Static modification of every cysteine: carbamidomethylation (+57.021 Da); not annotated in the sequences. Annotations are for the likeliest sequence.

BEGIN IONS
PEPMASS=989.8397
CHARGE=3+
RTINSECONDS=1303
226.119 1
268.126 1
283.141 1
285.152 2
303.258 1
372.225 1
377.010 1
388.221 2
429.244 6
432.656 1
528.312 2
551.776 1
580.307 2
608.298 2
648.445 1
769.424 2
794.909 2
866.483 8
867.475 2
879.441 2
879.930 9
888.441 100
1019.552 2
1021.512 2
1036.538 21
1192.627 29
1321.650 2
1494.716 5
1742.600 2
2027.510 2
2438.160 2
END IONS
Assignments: no ion series assigned
Candidate: no peptide assigned
Measured neutral mass: 2966.497 Da

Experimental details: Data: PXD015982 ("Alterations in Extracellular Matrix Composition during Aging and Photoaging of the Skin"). Sample organism: Homo sapiens. Cryo-milled skin was extracted step-wise into a cellular fraction (NaCl/CHAPS), a soluble ECM fraction (chaotrope) and an insoluble ECM fraction (CNBr digest). Each fraction was digested by FASP with trypsin and analysed by nanoLC C18 120-min gradient on an LTQ Orbitrap Velos with top-20 CID. Conditions of this sample: material: skin, hip; extract: insoluble ECM fraction (CNBr digest). The peptides result from digestion with trypsin. Run on LTQ Orbitrap Velos, fragmented with HCD.